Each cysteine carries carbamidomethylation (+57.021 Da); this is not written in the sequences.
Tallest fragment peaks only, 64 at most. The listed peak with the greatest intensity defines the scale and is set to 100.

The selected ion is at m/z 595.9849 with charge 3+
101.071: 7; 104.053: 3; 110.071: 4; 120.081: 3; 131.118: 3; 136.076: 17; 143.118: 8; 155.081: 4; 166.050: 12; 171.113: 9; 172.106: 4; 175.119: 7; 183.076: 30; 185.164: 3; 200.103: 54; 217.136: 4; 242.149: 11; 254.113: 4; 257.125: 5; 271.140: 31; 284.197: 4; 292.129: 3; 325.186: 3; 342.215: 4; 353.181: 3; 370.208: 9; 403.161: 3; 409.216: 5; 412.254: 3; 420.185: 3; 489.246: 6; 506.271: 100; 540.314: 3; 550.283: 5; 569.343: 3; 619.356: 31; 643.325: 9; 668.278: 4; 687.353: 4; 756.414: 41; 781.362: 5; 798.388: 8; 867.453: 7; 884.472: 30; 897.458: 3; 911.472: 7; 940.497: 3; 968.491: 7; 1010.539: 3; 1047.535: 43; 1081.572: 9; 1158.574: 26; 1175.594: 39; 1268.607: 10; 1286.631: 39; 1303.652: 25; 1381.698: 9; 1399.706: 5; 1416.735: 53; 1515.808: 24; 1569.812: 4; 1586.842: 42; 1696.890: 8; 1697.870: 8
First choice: AQAVLQQYQHLPSFR (99%)
PTMs: none
Error: +0.4 ppm
Matched intensity: 87%
Fragment ions: y4 = 506.271, b2 = 200.103, y11 = 1416.735, y8 = 1047.535, y13 = 1586.842, y6 = 756.414, y10-17 = 1286.631, y9 = 1175.594, y5 = 619.356, b3 = 271.140, y7 = 884.472, b2-17 = 183.076, y9-17 = 1158.574, y10 = 1303.652, y12 = 1515.808, imm. Y = 136.076, LQ internal = 242.149, b4 = 370.208, y10-18^2 = 643.325, AV internal = 171.113, AV-28 internal = 143.118, y14-18 = 1696.890, y14-17 = 1697.870, y7-17 = 867.453, y1 = 175.119, imm. Q = 101.071, y4-17 = 489.246, y11-17 = 1399.706, QQ internal = 257.125, y3 = 409.216, a4 = 342.215, b3-17 = 254.113, imm. H = 110.071, AVL internal = 284.197, y13-17 = 1569.812, a2 = 172.106, QAVL internal = 412.254, QY internal = 292.129, QQY internal = 420.185, imm. F = 120.081, b4-17 = 353.181

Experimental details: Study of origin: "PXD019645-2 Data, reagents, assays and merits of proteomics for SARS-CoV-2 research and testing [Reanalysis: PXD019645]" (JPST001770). The digestion used trypsin. Spectrometer: Orbitrap Fusion Lumos.